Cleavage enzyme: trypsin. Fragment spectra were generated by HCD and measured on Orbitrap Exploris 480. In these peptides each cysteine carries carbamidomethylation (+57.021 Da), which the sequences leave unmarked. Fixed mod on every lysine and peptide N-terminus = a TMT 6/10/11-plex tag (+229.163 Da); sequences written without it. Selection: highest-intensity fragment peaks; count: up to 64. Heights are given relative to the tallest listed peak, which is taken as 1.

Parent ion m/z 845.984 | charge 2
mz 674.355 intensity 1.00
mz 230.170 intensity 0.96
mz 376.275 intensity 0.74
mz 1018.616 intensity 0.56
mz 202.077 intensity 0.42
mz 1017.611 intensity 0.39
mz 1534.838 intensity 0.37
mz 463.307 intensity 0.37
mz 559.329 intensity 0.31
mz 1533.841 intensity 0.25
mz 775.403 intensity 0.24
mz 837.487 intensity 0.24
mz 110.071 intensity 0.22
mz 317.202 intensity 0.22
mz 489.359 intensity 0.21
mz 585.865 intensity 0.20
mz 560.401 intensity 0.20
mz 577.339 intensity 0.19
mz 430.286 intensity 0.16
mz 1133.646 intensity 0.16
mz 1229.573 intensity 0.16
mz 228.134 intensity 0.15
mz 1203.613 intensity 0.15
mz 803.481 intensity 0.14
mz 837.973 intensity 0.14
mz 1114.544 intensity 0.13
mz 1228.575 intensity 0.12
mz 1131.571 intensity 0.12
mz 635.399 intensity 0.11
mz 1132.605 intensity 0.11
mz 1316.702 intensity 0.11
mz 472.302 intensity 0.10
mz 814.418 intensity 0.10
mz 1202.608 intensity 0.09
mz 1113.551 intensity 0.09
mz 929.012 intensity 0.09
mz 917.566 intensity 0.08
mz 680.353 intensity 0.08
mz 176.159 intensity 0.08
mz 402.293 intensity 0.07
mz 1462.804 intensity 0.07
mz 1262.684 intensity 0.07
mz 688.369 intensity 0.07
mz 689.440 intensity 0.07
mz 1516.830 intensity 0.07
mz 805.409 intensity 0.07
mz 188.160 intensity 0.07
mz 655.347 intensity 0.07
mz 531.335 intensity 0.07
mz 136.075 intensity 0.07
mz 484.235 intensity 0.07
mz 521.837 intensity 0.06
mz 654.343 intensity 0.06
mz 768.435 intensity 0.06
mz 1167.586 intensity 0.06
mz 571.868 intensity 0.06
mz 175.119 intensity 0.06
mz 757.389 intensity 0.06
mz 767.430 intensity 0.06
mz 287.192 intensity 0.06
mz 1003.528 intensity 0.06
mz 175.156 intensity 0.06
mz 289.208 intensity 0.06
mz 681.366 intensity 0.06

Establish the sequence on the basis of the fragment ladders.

The precursor ion at m/z 845.984 carries charge 2+, so its neutral mass is 1689.953 Da.

Reading the y ions from the C-terminus, with water plus a proton (19.018) as the start:
y1 376.275: +357.257 = K(+229.16)
y2 489.359: +113.084 = L/I
y3 560.401: +71.042 = A
y4 689.440: +129.039 = E
y5 803.481: +114.041 = N
y7 1017.611: +214.130 = a gap (could be L/I + T, in either order)
Gap between the last y ion and the whole peptide (MH+): 673.35 = a gap of unknown composition

The b ions, taken from the N-terminus, build up from a proton (1.007):
b1 317.202: +316.195 = S with the terminal +229.16
b2 430.286: +113.084 = L/I
b3 559.329: +129.043 = E
b4 674.355: +115.026 = possibly D
b5 775.403: +101.048 = T
b ion 1131.571: +356.168 = a gap of unknown composition
b ion 1202.608: +71.037 = A
Delta mass, final b ion to full peptide (MH+ minus water): 470.34 = a gap (could be K(+229.16) + L/I, in either order)

Joining the ladders at b 775.403 and y 803.481: 113.08 = L/I

The steps fix SLE<gap 115.026>TLNEALK, where a mass stands for residues that they leave open. Read L as L or I.

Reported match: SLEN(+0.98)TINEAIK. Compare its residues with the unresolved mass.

115.026: N(+0.98), 115.027 by calculation
Calculated mass 1689.955 Da; observed 1689.953 Da.

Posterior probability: 99%
Identified fragments: b4 = 674.355, whole tag = 230.170, y1 = 376.275, y7 = 1017.611, b3 = 559.329, b5 = 775.403, b1 = 317.202, y2 = 489.359, y3 = 560.401, b2 = 430.286, int. IN = 228.134, y5 = 803.481, b8-NH3 = 1114.544, b8 = 1131.571, b9 = 1202.608, b8-H2O = 1113.551, a2 = 402.293, y4 = 689.440, a3 = 531.335, b5-H2O = 757.389, a1 = 289.208